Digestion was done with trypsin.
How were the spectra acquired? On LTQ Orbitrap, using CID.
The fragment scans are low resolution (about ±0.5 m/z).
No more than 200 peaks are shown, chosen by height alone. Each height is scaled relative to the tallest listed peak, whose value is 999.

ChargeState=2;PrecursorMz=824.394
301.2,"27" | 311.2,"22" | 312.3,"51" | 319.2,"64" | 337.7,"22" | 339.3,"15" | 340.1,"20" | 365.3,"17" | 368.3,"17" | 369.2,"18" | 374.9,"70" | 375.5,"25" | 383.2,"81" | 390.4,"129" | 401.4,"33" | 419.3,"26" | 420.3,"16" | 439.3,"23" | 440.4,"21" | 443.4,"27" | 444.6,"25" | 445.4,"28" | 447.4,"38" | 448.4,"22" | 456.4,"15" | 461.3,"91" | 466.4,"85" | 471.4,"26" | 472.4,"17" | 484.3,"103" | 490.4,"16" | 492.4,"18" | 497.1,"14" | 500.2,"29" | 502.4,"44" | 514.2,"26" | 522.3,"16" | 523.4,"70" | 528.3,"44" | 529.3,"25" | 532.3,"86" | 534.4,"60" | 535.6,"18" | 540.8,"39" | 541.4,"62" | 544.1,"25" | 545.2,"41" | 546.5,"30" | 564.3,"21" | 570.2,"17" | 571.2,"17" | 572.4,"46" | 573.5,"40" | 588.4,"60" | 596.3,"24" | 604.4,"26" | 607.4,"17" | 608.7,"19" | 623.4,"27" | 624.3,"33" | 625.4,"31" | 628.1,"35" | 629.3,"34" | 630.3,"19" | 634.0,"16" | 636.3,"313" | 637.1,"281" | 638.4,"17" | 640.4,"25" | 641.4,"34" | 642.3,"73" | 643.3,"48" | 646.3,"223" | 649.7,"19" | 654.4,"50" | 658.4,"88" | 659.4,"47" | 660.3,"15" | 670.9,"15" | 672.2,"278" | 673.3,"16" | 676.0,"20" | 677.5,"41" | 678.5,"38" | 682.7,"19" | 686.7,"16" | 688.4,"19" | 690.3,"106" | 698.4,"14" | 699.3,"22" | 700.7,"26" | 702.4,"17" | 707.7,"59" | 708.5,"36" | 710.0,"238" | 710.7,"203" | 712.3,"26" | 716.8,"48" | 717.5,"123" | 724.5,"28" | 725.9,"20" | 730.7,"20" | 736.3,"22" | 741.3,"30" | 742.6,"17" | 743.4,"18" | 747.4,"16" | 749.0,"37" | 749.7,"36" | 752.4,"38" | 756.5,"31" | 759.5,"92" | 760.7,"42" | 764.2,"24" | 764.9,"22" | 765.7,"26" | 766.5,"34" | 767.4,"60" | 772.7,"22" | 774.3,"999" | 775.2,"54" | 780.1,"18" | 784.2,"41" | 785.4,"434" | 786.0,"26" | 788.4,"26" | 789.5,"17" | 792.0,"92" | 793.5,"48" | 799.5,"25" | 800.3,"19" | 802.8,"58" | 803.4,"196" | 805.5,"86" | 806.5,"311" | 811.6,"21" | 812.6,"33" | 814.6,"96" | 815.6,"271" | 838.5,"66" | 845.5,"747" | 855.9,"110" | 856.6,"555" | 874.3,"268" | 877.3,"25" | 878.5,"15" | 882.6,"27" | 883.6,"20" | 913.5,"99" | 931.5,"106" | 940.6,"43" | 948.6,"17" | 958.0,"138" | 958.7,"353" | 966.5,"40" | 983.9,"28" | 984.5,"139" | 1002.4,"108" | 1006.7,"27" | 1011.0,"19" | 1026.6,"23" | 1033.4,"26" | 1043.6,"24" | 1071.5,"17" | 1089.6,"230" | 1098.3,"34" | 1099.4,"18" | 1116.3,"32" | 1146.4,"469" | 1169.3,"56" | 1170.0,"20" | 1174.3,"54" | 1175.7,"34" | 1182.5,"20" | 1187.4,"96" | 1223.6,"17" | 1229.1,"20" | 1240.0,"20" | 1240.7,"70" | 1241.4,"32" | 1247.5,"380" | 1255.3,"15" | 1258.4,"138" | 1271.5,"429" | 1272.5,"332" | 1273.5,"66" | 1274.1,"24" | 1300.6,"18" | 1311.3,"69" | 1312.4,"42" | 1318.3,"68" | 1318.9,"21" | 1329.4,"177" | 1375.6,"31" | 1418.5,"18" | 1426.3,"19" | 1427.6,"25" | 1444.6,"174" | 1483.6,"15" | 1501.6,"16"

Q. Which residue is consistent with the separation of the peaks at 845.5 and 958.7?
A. Here the gap is 113.2, a match for leucine or isoleucine (L/I) with its residue mass of 113.1.

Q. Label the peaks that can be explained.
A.
- y9, 774.3
- y10, 845.5
- y13, 1146.4
- b10-H2O, 785.4
- y14, 1247.5
- y11, 958.7
- b9-H2O, 672.2
- precursor-H2O^2, 815.6
- b11, 874.3
- y12, 1089.6
- y7, 646.3
- b10, 803.4
- b17, 1329.4
- b18, 1444.6
- b13-H2O, 984.5
- b16, 1258.4
- y4, 390.4
- b13, 1002.4
- b12, 931.5
- b9, 690.3
- b7-H2O, 484.3
- b12-H2O, 913.5
- b15, 1187.4
- y5, 461.3
- y6, 532.3
- b6-H2O, 383.2
- y3, 319.2
- y9 isotope, 775.2
- b14, 1116.3
- y16, 1375.6
- b18-NH3, 1427.6
- b9-H2O isotope, 673.3

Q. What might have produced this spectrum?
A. SGAGGATGMLAGANAAADGK (99%)